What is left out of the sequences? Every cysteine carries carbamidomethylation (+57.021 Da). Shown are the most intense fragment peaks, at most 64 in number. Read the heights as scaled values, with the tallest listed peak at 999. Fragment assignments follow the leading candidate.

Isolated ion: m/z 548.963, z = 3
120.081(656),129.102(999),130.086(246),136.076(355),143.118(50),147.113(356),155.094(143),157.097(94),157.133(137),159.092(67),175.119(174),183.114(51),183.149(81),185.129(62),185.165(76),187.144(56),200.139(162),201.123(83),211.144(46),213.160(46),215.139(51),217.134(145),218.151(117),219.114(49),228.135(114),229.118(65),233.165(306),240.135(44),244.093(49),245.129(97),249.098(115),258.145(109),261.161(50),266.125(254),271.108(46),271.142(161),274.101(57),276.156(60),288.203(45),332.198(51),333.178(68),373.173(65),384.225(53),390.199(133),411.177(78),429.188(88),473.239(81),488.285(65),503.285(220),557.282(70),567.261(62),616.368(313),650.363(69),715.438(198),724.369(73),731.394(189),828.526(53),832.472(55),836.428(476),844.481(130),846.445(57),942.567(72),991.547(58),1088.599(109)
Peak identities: 147.113 is y1 +K | 276.156 is y2 +E | 390.199 is y3 +N | 503.285 is y4 +L | 616.368 is y5 +I | 731.394 is y6 +D | 844.481 is y7 +L | 991.547 is y8 +F | 1088.599 is y9 +P | 266.125 is b2 +HQ | 429.188 is b3 +Y | 557.282 is b4 +K | 129.102 is y1-H2O | 130.086 is y1-NH3 | 258.145 is y2-H2O | 373.173 is y3-NH3 | 249.098 is b2-NH3 | 411.177 is b3-H2O | 200.139 is int LN-CO | 201.123 is int LD-CO | 217.134 is int PF-CO | 228.135 is int LN | 229.118 is int LD | 233.165 is int FL-CO | 244.093 is int NE | 245.129 is int PF | 261.161 is int FL | 473.239 is int PFLD | 120.081 is imm(F) | 136.076 is imm(Y)
Interpretation: HQYKPFLDILNEK
ID confidence: 99%
Formula: C77H117N19O21
Explained intensity: 66%
Bonds covered: 11 of 12
Precursor neutral mass: 1643.867 Da
Stretches of unproven order: H1-Q2
Likely interfering peptide: GVNLVLAVDAK/2 at m/z 549.83, with 157.097 is b2 | 218.151 is y2 | 271.142 is b3 | 333.178 is y3 | 384.225 is b4 | 715.438 is y7 | 942.567 is y9

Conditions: Protein digestion was performed with trypsin. Acquisition details: instrument Q Exactive HF, fragmentation HCD.